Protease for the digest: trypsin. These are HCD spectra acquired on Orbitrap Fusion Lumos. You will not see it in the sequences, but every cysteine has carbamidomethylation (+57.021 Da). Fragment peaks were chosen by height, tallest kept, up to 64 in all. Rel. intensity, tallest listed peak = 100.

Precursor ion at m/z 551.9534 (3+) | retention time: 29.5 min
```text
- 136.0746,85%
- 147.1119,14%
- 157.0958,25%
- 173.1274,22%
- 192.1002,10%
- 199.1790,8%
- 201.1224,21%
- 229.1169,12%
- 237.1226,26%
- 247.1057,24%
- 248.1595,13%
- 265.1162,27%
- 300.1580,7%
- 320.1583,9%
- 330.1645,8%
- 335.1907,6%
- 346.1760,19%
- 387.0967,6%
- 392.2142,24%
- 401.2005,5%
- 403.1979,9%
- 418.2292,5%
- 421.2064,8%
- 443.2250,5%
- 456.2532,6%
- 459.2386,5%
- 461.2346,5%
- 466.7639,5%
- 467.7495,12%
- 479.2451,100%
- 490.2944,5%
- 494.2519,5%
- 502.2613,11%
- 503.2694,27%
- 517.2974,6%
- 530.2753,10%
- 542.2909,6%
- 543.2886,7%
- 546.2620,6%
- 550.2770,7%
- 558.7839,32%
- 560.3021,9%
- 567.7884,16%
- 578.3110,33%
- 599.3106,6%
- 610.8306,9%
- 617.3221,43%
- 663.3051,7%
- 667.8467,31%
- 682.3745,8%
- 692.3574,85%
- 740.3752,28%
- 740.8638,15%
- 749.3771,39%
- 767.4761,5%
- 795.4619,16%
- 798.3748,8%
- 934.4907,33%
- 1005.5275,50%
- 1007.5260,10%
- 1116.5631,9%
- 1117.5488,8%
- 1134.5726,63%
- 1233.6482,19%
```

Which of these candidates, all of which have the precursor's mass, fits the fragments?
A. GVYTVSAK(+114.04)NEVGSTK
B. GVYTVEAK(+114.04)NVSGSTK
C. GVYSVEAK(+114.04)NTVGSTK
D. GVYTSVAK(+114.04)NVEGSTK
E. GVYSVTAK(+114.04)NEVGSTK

B: GVYTVEAK(+114.04)NVSGSTK. In terms of matched b and y ions, the counts are 13 for A, 20 for B, 8 for C, 11 for D and 8 for E.

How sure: almost certain
Labelled peaks: 147.11 = y1, 248.16 = y2, 335.19 = y3, 392.21 = y4, 479.25 = y5, 578.31 = y6, 692.36 = y7, 934.49 = y8, 467.75 = y8²⁺, 1005.53 = y9, 503.27 = y9²⁺, 1134.57 = y10, 567.79 = y10²⁺, 1233.65 = y11, 617.32 = y11²⁺, 667.85 = y12²⁺, 749.38 = y13²⁺, 157.10 = b2, 320.16 = b3, 421.21 = b4, 461.23 = y5-H2O, 560.30 = y6-H2O, 459.24 = y8-NH3²⁺, 1116.56 = y10-H2O, 1117.55 = y10-NH3, 558.78 = y10-H2O²⁺, 740.38 = y13-H2O²⁺, 740.86 = y13-NH3²⁺, 403.20 = b4-H2O, 502.26 = b5-H2O, 173.13 = int. TV-CO, 201.12 = int. TV, 229.12 = int. VE, 237.12 = int. YT-CO, 247.11 = int. YT-H2O, 265.12 = int. YT, 330.16 = int. TVE, 401.20 = int. TVEA, 443.23 = int. EAK(+114.04), 456.25 = int. K(+114.04)NV, 542.29 = int. VEAK(+114.04), 543.29 = int. K(+114.04)NVS, 136.07 = imm Y